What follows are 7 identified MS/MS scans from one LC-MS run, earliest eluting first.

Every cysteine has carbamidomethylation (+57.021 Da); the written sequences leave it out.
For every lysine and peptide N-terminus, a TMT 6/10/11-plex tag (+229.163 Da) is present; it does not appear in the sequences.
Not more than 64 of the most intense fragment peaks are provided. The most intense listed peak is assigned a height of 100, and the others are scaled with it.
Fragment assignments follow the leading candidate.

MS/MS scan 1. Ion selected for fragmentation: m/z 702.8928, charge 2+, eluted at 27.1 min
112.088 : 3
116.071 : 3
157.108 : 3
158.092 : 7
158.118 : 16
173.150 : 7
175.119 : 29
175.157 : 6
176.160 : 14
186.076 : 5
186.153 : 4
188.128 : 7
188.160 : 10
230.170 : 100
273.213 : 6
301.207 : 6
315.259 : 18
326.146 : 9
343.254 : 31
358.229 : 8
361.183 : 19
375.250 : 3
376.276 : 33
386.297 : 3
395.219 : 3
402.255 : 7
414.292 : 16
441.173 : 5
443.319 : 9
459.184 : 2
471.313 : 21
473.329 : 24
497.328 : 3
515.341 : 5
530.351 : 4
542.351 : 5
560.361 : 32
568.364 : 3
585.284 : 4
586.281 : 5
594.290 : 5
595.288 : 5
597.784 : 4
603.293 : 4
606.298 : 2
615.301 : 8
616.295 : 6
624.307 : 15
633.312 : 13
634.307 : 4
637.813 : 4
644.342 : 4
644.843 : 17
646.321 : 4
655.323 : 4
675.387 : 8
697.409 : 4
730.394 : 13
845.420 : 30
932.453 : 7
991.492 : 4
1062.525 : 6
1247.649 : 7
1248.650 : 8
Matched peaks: {"376.276": "y1 +K", "473.329": "y2 +P", "560.361": "y3 +S", "675.387": "y4 +D", "991.492": "y8", "1062.525": "y9 +A", "343.254": "b1 +L", "414.292": "b2 +A", "471.313": "b3 +G", "730.394": "b6 +SGD", "845.420": "b7 +D", "932.453": "b8 +S", "542.351": "y3-H2O", "315.259": "a1", "386.297": "a2", "443.319": "a3", "230.170": "whole tag"}
Leading candidate: LAGSGDDSPK
Estimated confidence: high
Molecular formula: C54[13C]8H103N13[15N]2O21
Monoisotopic mass: 1403.7662 Da
Protein: Phostensin (Ppp1r18, Q8BQ30)

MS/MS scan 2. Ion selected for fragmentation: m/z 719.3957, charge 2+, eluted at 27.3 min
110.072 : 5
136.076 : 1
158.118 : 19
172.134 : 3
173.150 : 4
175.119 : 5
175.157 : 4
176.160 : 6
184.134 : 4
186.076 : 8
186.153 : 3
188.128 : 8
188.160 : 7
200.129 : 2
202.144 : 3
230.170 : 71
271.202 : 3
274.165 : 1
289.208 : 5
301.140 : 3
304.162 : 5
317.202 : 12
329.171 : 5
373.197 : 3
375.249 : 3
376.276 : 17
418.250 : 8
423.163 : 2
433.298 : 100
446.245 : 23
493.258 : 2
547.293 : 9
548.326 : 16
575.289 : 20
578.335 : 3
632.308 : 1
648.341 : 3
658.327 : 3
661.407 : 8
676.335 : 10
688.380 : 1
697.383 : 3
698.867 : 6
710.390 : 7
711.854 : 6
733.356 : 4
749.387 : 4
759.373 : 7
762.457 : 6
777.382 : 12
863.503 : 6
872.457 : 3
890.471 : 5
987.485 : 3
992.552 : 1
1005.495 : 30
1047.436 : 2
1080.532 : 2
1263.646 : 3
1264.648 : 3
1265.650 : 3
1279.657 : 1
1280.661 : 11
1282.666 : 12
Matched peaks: {"376.276": "y1 +K", "433.298": "y2 +G", "548.326": "y3 +D", "661.407": "y4 +I", "762.457": "y5 +T", "863.503": "y6 +T", "992.552": "y7 +E", "317.202": "b1 +S", "446.245": "b2 +E", "575.289": "b3 +E", "676.335": "b4 +T", "777.382": "b5 +T", "890.471": "b6 +I", "1005.495": "b7 +D", "658.327": "b4-H2O", "759.373": "b5-H2O", "872.457": "b6-H2O", "987.485": "b7-H2O", "289.208": "a1", "418.250": "a2", "547.293": "a3", "648.341": "a4", "749.387": "a5", "710.390": "parent-H2O++", "230.170": "whole tag"}
Leading candidate: SEETTIDGK
Estimated confidence: high
Molecular formula: C55[13C]8H106N12[15N]2O23
Monoisotopic mass: 1436.7764 Da
Protein: Triadin (Trdn, E9Q9K5)

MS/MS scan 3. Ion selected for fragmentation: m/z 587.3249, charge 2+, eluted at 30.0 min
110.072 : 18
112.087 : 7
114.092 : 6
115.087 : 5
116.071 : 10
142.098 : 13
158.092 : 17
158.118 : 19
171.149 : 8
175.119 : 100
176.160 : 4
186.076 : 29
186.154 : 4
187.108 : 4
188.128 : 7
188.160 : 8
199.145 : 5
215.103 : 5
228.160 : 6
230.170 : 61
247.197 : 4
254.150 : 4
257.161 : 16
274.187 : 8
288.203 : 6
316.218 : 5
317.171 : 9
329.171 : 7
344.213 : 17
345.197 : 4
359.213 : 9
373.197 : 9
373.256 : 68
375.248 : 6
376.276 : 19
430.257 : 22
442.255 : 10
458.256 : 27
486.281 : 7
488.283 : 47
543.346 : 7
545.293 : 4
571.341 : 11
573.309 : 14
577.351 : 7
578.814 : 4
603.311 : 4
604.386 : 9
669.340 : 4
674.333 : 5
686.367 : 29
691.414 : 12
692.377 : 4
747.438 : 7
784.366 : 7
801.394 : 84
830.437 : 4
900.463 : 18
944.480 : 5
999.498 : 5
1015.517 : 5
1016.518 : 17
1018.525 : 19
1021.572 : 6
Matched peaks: {"175.119": "y1 +R", "274.187": "y2 +V", "373.256": "y3 +V", "488.283": "y4 +D", "603.311": "y5 +D", "830.437": "y7 +NI", "344.213": "b1 +N", "458.256": "b2 +N", "571.341": "b3 +I", "686.367": "b4 +D", "801.394": "b5 +D", "900.463": "b6 +V", "158.092": "y1-NH3", "257.161": "y2-NH3", "669.340": "b4-NH3", "784.366": "b5-NH3", "316.218": "a1", "430.257": "a2", "543.346": "a3", "578.814": "parent-NH3++", "171.149": "internal-VV-CO", "187.108": "internal-DV-CO", "199.145": "internal-VV", "215.103": "internal-DV", "112.087": "immonium R-NH3", "230.170": "whole tag"}
Leading candidate: NNIDDVVR
Estimated confidence: high
Molecular formula: C46[13C]4H85N14[15N]O17
Monoisotopic mass: 1172.6352 Da
Protein: Phosphatidylinositol 3,4,5-trisphosphate 3-phosphatase and dual-specificity protein phosphatase PTEN (Pten, O08586)

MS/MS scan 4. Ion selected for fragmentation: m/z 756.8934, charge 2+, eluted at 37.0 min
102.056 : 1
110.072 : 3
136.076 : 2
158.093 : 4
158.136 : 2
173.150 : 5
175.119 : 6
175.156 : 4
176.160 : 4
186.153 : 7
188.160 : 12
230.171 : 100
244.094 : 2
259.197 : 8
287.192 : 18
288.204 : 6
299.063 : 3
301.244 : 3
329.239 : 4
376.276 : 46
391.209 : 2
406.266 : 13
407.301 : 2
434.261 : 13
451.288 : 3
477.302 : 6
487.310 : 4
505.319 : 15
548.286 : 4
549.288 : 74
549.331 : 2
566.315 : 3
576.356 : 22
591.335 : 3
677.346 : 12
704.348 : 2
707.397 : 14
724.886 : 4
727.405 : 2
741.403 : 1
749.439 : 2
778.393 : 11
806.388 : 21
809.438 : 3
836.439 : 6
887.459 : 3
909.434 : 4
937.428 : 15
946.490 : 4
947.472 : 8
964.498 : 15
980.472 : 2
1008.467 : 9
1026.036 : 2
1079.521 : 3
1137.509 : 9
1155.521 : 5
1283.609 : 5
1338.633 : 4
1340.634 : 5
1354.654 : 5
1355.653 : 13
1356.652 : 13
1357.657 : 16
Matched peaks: {"376.276": "y1 +K", "505.319": "y2 +E", "576.356": "y3 +A", "707.397": "y4 +M", "836.439": "y5 +E", "964.498": "y6 +Q", "1079.521": "y7 +D", "287.192": "b1 +G", "434.261": "b2 +F", "549.288": "b3 +D", "677.346": "b4 +Q", "806.388": "b5 +E", "937.428": "b6 +M", "1008.467": "b7 +A", "1137.509": "b8 +E", "487.310": "y2-H2O", "946.490": "y6-H2O", "947.472": "y6-NH3", "259.197": "a1", "406.266": "a2", "778.393": "a5", "909.434": "a6", "980.472": "a7", "244.094": "internal-DQ", "102.056": "immonium E", "230.171": "whole tag"}
Leading candidate: GFDQEMAEK
Estimated confidence: high
Molecular formula: C60[13C]8H107N13[15N]2O21S
Monoisotopic mass: 1511.7696 Da
Protein: Thioredoxin reductase 3 (Txnrd3, Q99MD6)

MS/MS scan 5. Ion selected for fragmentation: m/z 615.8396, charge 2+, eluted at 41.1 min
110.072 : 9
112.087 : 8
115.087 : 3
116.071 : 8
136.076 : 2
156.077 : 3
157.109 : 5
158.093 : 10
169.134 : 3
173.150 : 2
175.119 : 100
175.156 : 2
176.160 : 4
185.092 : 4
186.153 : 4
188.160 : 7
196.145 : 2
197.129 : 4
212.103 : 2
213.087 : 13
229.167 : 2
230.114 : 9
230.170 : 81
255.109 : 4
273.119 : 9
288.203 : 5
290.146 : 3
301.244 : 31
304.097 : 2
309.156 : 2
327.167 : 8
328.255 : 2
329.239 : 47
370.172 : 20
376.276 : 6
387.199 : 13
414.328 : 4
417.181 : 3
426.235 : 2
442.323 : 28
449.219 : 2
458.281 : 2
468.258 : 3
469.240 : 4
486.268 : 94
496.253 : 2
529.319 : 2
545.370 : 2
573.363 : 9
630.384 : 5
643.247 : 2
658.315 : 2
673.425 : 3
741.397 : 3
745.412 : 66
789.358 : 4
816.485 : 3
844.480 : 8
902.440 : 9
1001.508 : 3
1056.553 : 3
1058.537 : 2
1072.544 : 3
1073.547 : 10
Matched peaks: {"175.119": "y1 +R", "290.146": "y2 +D", "387.199": "y3 +P", "486.268": "y4 +V", "658.315": "y6 +GD", "789.358": "y7 +M", "902.440": "y8 +L", "329.239": "b1 +V", "442.323": "b2 +L", "573.363": "b3 +M", "630.384": "b4 +G", "745.412": "b5 +D", "844.480": "b6 +V", "1056.553": "b8 +PD", "157.109": "y1-H2O", "158.093": "y1-NH3", "273.119": "y2-NH3", "370.172": "y3-NH3", "468.258": "y4-H2O", "469.240": "y4-NH3", "301.244": "a1", "414.328": "a2", "545.370": "a3", "816.485": "a6", "169.134": "internal-VP-CO", "185.092": "internal-PD-CO", "197.129": "internal-VP", "213.087": "internal-PD", "304.097": "internal-MGD", "417.181": "internal-LMGD", "112.087": "immonium R-NH3", "230.170": "whole tag"}
Leading candidate: VLMGDVPDR
Estimated confidence: high
Molecular formula: C50[13C]4H92N13[15N]O16S
Monoisotopic mass: 1229.6641 Da
Protein: Family with sequence similarity 98, member C (Fam98c, E9PYD1)

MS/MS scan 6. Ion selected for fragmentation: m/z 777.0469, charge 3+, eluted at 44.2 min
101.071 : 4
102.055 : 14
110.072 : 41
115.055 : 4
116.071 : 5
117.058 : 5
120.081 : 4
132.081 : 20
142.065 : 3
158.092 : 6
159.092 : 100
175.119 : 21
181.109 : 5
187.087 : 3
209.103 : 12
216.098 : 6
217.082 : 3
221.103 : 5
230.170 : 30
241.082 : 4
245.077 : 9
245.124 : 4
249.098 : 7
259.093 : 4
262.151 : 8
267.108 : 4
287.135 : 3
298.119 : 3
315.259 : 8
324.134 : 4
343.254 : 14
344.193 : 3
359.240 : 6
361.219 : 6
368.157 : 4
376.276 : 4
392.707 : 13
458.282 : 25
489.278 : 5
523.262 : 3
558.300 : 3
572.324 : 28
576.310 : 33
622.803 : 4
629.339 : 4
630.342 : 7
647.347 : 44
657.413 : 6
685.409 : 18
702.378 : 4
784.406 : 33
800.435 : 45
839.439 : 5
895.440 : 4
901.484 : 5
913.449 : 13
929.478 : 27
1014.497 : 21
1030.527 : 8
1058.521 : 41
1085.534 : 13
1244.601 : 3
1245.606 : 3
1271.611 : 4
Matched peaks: {"175.119": "y1 +R", "262.151": "y2 +S", "361.219": "y3 +V", "489.278": "y4 +Q", "576.310": "y5 +S", "647.347": "y6 +A", "784.406": "y7 +H", "392.707": "y7++", "913.449": "y8 +E", "1014.497": "y9 +T", "1085.534": "y10 +A", "1271.611": "y11 +W", "343.254": "b1 +L", "458.282": "b2 +D", "572.324": "b3 +N", "685.409": "b4 +L", "800.435": "b5 +D", "929.478": "b6 +E", "1058.521": "b7 +E", "1244.601": "b8 +W", "158.092": "y1-NH3", "245.124": "y2-NH3", "344.193": "y3-NH3", "558.300": "y5-H2O", "629.339": "y6-H2O", "895.440": "y8-H2O", "315.259": "a1", "657.413": "a4", "901.484": "a6", "1030.527": "a7", "181.109": "internal-HA-CO", "209.103": "internal-HA", "216.098": "internal-SQ", "217.082": "internal-DE-CO", "241.082": "internal-EE-H2O", "245.077": "internal-DE", "249.098": "internal-EH-H2O", "259.093": "internal-EE", "267.108": "internal-EH", "287.135": "internal-ASQ", "368.157": "internal-TEH", "101.071": "immonium Q", "102.055": "immonium E", "110.072": "immonium H", "159.092": "immonium W", "230.170": "whole tag", "1245.606": "b8 M+1"}
Leading candidate: LDNLDEEWATEHASQVSR
Estimated confidence: high
Molecular formula: C96[13C]4H154N27[15N]O36
Monoisotopic mass: 2328.1185 Da
Protein: Protein odr-4 homolog (Odr4, Q4PJX1)

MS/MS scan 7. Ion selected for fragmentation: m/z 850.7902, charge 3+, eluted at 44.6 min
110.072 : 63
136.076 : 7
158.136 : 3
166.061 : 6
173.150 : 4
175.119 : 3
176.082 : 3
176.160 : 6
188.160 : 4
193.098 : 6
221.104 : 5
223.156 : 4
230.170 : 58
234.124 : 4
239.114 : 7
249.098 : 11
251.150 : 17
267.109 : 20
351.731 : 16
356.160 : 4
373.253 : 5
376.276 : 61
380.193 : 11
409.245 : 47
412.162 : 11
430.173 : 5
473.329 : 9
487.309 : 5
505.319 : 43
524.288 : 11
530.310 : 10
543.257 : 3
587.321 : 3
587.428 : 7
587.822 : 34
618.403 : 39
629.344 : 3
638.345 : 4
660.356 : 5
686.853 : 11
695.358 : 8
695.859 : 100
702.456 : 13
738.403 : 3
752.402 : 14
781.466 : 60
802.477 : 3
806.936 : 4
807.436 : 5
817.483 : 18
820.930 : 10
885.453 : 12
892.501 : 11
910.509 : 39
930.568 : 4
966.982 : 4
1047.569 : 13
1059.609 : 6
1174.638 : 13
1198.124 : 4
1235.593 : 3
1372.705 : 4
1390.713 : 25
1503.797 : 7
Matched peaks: {"376.276": "y1 +K", "505.319": "y2 +E", "618.403": "y3 +L", "781.466": "y4 +Y", "910.509": "y5 +E", "1047.569": "y6 +H", "524.288": "y6++", "587.428": "b1 +K", "702.456": "b2 +D", "351.731": "b2++", "817.483": "b3 +D", "409.245": "b3++", "930.568": "b4 +L", "1059.609": "b5 +E", "530.310": "b5++", "1174.638": "b6 +D", "587.822": "b6++", "638.345": "b7++ +T", "1390.713": "b8 +D", "695.859": "b8++", "1503.797": "b9 +I", "752.402": "b9++", "820.930": "b10++ +H", "885.453": "b11++ +E", "966.982": "b12++ +Y", "487.309": "y2-H2O", "892.501": "y5-H2O", "629.344": "b7-H2O++", "1372.705": "b8-H2O", "686.853": "b8-H2O++", "223.156": "internal-IH-CO", "239.114": "internal-HE-CO", "249.098": "internal-HE-H2O", "251.150": "internal-IH", "267.109": "internal-HE", "380.193": "internal-IHE", "412.162": "internal-HEY-H2O", "430.173": "internal-HEY", "543.257": "internal-IHEY", "110.072": "immonium H", "136.076": "immonium Y", "230.170": "whole tag"}
Leading candidate: KDDLEDTDIHEYLEK
Estimated confidence: high
Molecular formula: C104[13C]12H183N22[15N]3O38
Monoisotopic mass: 2549.3469 Da
Protein: GTPase IMAP family member 4 (Gimap4, Q99JY3)

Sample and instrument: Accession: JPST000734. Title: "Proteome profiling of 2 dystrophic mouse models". Source organism: Mus musculus. Digestion was done with trypsin. Instrument: Q Exactive (fragmentation by HCD).